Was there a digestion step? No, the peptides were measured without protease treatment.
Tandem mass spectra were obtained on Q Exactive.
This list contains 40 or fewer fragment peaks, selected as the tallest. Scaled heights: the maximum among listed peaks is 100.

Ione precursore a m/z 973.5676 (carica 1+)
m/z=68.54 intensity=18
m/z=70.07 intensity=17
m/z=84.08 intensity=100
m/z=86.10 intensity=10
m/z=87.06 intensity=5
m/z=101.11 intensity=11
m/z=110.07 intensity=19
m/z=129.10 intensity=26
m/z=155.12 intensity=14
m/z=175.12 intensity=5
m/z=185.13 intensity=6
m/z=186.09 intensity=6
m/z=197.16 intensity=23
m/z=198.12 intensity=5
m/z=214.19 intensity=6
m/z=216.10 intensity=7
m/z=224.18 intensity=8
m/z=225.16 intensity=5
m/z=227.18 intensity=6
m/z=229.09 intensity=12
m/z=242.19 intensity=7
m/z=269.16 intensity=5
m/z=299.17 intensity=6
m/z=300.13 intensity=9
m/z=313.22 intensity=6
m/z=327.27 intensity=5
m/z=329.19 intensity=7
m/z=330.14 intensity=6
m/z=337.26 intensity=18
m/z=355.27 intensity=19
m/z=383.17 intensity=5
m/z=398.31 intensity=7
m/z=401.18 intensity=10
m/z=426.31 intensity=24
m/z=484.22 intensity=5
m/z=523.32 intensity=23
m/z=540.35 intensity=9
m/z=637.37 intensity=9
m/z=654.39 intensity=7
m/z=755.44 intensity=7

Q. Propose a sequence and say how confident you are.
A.
  KLIANNTTV	very strong

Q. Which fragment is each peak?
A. imm K-NH3 (84.08); imm L/I (86.10); imm N (87.06); a1 (101.11); a2 (214.19); b2 (242.19); int. IAN (299.17); int. ANN (300.13); a3 (327.27); int. NNT (330.14); b3 (355.27); a4 (398.31); int. ANNT (401.18); b4 (426.31); b5-NH3 (523.32); b5 (540.35); b6-NH3 (637.37); b6 (654.39); b7 (755.44)